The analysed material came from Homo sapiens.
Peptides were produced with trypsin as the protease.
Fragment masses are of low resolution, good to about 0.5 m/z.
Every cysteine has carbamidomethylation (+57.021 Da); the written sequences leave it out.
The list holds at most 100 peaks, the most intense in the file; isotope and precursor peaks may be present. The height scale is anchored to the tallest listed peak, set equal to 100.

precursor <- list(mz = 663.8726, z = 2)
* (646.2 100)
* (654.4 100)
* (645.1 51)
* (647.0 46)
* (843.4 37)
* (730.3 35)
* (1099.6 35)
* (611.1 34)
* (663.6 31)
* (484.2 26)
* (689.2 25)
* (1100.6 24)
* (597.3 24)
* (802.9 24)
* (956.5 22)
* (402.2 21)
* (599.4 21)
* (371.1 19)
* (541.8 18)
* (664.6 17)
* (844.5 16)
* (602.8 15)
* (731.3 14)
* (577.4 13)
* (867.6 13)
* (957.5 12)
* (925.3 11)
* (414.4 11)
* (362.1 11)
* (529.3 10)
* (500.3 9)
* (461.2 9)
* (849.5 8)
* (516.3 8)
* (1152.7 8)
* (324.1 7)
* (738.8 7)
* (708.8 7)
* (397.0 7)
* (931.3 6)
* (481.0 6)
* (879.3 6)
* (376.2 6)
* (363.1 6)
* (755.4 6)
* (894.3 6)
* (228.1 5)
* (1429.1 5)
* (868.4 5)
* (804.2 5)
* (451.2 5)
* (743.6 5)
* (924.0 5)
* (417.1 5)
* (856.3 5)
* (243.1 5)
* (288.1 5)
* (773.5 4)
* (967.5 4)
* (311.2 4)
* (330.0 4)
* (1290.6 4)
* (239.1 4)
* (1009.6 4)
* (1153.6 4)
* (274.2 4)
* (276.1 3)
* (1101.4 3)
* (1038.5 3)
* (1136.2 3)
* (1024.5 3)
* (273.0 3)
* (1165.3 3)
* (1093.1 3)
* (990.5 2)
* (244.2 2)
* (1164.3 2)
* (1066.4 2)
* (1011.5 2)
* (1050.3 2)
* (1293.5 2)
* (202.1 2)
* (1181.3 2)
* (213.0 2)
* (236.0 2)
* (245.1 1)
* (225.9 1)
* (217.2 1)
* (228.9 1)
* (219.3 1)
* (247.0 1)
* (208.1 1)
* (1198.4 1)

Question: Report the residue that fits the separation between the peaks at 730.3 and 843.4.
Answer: Observed 113.1, residue mass 113.1, matched to leucine or isoleucine (L/I).

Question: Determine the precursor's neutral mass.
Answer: Applying (m/z − 1.00728) × 2 yields 1325.731 Da.

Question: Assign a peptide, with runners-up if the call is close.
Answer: VQE(me)ILDNVQVR
How sure: 90%

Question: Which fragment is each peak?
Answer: 228.1 is b2+, 274.2 is y2+, 371.1 is b3+, 402.2 is y3+, 484.2 is b4+, 597.3 is b5+, 654.4 is precursor-H2O++, 730.3 is y6+, 731.3 is y6+ iso1, 843.4 is y7+, 844.5 is y7+ iso1, 956.5 is y8+, 957.5 is y8+ iso1, 1099.6 is y9+, 1100.6 is y9+ iso1, 1152.7 is b10+, 1153.6 is b10+ iso1

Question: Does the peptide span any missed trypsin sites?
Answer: None were missed.

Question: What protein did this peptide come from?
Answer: Centriolar coiled-coil protein of 110 kDa (CCP110, O43303), residues 82 to 92.